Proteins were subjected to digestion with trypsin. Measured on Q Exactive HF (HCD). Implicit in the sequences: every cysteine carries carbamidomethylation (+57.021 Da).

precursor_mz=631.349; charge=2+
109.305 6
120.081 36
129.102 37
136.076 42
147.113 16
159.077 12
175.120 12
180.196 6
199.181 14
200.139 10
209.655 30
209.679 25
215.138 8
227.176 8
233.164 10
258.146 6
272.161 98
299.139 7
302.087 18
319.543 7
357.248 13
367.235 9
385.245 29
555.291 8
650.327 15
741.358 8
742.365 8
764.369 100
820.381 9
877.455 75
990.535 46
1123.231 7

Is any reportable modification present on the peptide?
No.

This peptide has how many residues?
11 amino acid residues.

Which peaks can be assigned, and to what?
m/z 175.120: y1+ +R
m/z 650.327: y5+
m/z 764.369: y6+ +N
m/z 877.455: y7+ +I
m/z 990.535: y8+ +L
m/z 159.077: b2+ +TG
m/z 272.161: b3+ +L
m/z 385.245: b4+ +L
m/z 367.235: b4-H2O+
m/z 357.248: a4+
m/z 199.181: int. LL-CO
m/z 227.176: int. LL
m/z 120.081: Imm-F

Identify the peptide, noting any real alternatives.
{"TGLLINEAQFR": "99%"}

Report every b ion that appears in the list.
b2, b3 and b4.

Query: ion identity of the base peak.
You are looking at y6+ at m/z 764.369, which corresponds to the last 6 residues (NEAQFR), charge 1+.